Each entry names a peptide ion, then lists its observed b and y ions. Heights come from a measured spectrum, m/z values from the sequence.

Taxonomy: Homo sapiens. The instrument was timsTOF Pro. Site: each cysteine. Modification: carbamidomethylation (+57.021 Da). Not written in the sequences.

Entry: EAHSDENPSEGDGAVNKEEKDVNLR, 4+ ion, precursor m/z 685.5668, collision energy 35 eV
372.722 83 y6++
402.246 56 y3+
425.178 49 b4+
501.314 33 y4+
540.205 76 b5+
616.341 62 y5+
622.833 65 y10++
669.247 65 b6+
672.367 58 y11++
736.397 100 y13++
744.436 14 y6+
783.290 48 b7+
793.910 87 y14++
822.421 71 y15++
873.479 40 y7+
886.942 60 y16++
930.458 42 y17++
967.375 43 b9+
1002.521 15 y8+
1343.728 37 y11+

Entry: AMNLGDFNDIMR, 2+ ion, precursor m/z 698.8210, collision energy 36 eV
306.159 71 y2+
317.128 54 b3+
487.233 58 b5+
534.270 64 y4+
648.313 67 y5+
795.382 26 y6+
910.409 89 y7+
967.430 66 y8+
1080.514 100 y9+
1194.557 60 y10+

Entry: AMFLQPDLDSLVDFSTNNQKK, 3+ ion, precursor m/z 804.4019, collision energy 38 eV
275.208 70 y2+
350.153 68 b3+
463.237 33 b4+
483.754 100 y8++
517.309 30 y4+
541.267 72 y9++
591.296 58 b5+
631.352 33 y5+
647.344 58 y11++
732.400 65 y6+
819.432 59 y7+
862.429 83 y15++
910.955 77 y16++
966.500 52 y8+
1031.526 52 y18++
1081.527 42 y9+
1105.060 59 y19++
1133.046 17 b20++
1180.596 8 y10+

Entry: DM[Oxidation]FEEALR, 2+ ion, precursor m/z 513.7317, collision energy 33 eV
263.070 88 b2+
359.240 68 y3+
488.283 79 y4+
617.325 92 y5+
764.394 100 y6+

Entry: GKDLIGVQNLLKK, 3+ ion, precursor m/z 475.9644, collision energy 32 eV
275.208 100 y2+
301.151 44 b3+
388.292 51 y3+
414.235 51 b4+
450.287 57 y8++
501.376 38 y4+
506.829 71 y9++
527.319 33 b5+
584.340 60 b6+
615.419 68 y5+
683.409 6 b7+
743.477 75 y6+
811.467 8 b8+
899.567 45 y8+
925.510 7 b9+

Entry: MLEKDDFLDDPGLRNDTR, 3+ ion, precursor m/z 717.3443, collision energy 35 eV
245.132 41 b2+
276.167 54 y2+
374.174 38 b3+
416.225 58 y7++
464.752 100 y8++
709.855 58 y12++
767.368 45 y13++
824.882 50 y14++
888.929 54 y15++
992.476 18 b8+
1043.523 54 y9+
1107.503 37 b9+

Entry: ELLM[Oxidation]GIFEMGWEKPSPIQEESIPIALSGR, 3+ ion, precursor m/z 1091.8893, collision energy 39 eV
356.218 30 b3+
432.257 45 y4+
503.253 40 b4+
503.294 38 y5+
560.275 100 b5+
673.359 52 b6+
713.430 57 y7+
820.427 23 b7+
847.460 45 y16++
911.507 78 y17++
949.470 50 b8+
976.028 49 y18++
1042.589 52 y10+
1052.018 77 b18++
1080.510 53 b9+
1097.579 69 y20++
1171.632 54 y11+
1224.577 52 b21++
1227.620 95 y22++
1301.155 52 y23++

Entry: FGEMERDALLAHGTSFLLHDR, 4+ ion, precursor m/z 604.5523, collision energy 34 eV
427.205 100 y3+
433.179 42 b7++
468.698 73 b8++
540.289 57 y4+
591.804 64 y10++
627.323 61 y11++
653.373 25 y5+
683.865 49 y12++
685.830 63 b12++
714.340 63 b13++
800.441 37 y6+
887.473 49 y7+
936.388 34 b8+
938.457 39 b17++
988.521 26 y8+
1045.542 36 y9+
1049.472 20 b9+
1162.556 48 b10+
1182.601 39 y10+
1233.593 22 b11+